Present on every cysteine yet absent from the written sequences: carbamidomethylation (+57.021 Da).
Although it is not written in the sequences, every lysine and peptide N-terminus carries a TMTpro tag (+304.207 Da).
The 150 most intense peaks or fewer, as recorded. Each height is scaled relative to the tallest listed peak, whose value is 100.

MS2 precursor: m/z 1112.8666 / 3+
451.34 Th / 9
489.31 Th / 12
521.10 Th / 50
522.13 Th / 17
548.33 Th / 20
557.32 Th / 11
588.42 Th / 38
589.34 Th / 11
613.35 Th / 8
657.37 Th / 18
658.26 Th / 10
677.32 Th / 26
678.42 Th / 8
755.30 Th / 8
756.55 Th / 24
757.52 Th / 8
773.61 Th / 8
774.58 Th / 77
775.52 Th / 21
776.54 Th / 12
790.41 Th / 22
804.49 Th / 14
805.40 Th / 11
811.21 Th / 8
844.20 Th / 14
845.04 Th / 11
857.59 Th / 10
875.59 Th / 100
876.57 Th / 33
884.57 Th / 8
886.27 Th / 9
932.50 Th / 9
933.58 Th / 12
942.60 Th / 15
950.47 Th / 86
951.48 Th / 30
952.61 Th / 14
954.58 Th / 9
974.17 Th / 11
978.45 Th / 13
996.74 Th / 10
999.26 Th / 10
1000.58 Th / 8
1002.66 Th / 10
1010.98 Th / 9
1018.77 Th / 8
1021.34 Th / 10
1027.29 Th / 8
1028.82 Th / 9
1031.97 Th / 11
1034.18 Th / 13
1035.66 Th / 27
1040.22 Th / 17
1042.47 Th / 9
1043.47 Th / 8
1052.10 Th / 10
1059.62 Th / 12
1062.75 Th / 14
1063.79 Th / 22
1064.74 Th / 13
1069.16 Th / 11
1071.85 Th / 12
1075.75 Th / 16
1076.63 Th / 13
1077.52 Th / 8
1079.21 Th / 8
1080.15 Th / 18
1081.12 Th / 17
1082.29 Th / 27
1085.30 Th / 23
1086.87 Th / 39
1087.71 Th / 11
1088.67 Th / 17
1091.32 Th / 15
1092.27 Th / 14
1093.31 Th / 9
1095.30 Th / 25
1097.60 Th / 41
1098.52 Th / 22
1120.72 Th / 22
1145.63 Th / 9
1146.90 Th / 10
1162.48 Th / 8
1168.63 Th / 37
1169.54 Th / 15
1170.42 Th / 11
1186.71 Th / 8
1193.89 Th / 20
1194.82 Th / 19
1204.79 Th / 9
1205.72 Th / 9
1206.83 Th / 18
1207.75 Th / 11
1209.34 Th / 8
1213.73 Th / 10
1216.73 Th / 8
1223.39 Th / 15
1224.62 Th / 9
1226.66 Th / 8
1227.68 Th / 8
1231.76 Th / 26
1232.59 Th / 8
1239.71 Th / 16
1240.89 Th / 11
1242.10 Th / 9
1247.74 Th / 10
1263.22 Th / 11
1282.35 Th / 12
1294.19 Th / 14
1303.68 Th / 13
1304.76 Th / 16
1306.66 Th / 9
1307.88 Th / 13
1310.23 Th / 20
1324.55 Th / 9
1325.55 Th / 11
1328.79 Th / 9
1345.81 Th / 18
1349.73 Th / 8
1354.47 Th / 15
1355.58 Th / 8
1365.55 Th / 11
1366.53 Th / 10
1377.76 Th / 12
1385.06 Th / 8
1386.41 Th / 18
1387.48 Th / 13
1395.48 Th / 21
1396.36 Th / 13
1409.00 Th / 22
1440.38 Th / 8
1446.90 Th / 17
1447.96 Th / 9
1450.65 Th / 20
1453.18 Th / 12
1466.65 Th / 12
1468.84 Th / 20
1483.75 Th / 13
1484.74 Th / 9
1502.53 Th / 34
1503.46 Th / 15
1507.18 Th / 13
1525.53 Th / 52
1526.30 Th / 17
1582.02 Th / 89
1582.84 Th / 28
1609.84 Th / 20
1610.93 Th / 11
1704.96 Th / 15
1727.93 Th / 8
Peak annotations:
mz,ion
548.33,y4+
677.32,y5+
790.41,y6+
950.47,y7+
1097.60,y8+
1168.63,y9+
1239.71,y10+
1483.75,y12+
1727.93,y14+
996.74,y16++
1231.76,y20++
1282.35,y21++
489.31,b2+
588.42,b3+
774.58,b5+
875.59,b6+
1216.73,b9+
1345.81,b10+
1609.84,b12+
1085.30,b17++
1120.72,b18++
1468.84,b23++
1525.53,b24++
1582.02,b25++
932.50,y7-H2O+
1466.65,y12-NH3+
756.55,b5-H2O+
857.59,b6-H2O+
954.58,b7-H2O+
589.34,b3+ 13C
678.42,y5+ 13C
757.52,b5-H2O+ 13C
775.52,b5+ 13C
876.57,b6+ 13C
951.48,y7+ 13C
1098.52,y8+ 13C
1169.54,y9+ 13C
1240.89,y10+ 13C
1484.74,y12+ 13C
1610.93,b12+ 13C
Possible identities:
1. ALVSVTPDEETYDEEDAAFCLEM(ox)LLR, firm
Modified residues: oxidation on M23
Formula: C138[13C]7H227N31[15N]2O52S2
Monoisotopic mass: 3335.5750 Da
Precursor error: +0.9 ppm
Matched intensity: 42%
Protein match: Golgi-specific brefeldin A-resistance guanine nucleotide exchange factor 1 (GBF1, Q92538)
Residues: 1138-1163
Taxon: Homo sapiens
Precursor neutral mass: 3335.578 Da

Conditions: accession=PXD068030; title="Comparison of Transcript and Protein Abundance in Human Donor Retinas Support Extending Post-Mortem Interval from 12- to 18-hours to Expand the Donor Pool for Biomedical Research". Derived from Homo sapiens. Sample conditions: material: retina (macular punch inferior to fovea); mixed in multiplex: post-mortem interval 12 h and 18 h, 7 donors; fraction: high pH fraction 22% acetonitrile. The protease used was trypsin. Instrument and fragmentation method: Orbitrap Eclipse, CID. Fragment masses are of low resolution, good to about 0.5 m/z.